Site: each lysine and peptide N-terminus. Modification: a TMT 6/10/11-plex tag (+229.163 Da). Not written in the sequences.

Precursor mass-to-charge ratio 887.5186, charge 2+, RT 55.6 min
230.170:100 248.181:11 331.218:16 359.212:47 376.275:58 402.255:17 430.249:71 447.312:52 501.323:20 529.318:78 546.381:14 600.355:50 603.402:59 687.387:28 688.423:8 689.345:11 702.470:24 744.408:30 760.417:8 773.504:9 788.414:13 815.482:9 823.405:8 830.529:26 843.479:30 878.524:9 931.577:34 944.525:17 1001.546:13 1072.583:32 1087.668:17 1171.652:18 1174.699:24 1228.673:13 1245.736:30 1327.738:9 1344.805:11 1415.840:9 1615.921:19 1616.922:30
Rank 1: EAVASGVTGAVGVAK
Posterior probability: 99%
Mass error: -9.9 ppm; Explained intensity: 90%; Cleavages seen: 14 of 14; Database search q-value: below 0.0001; Source protein: Perilipin-4 (PLIN4, A0A3Q2LFC7); Species: Equus caballus; Neutral mass: 1773.023 Da; Stretches of unproven order: none
What each peak is: 230.170 -> whole tag | 331.218 -> a1+ | 359.212 -> b1+ | 376.275 -> y1+ | 402.255 -> a2+ | 430.249 -> b2+ | 447.312 -> y2+ | 501.323 -> a3+ | 529.318 -> b3+ | 546.381 -> y3+ | 600.355 -> b4+ | 603.402 -> y4+ | 687.387 -> b5+ | 702.470 -> y5+ | 744.408 -> b6+ | 773.504 -> y6+ | 815.482 -> a7+ | 830.529 -> y7+ | 843.479 -> b7+ | 878.524 -> precursor-H2O++ | 931.577 -> y8+ | 944.525 -> b8+ | 1001.546 -> b9+ | 1072.583 -> b10+ | 1087.668 -> y10+ | 1171.652 -> b11+ | 1174.699 -> y11+ | 1228.673 -> b12+ | 1245.736 -> y12+ | 1327.738 -> b13+ | 1344.805 -> y13+ | 1415.840 -> y14+

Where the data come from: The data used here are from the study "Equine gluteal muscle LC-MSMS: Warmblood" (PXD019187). The sample was obtained from Equus caballus. Conditions of this sample: strain: Warmblood; material: gluteus medius muscle; mixed groups: myofibrillar myopathy and control horses in one TMT10 set; extract: RIPA buffer protein extract, tryptic peptides. The peptides result from digestion with trypsin. Acquisition was done on Q Exactive HF.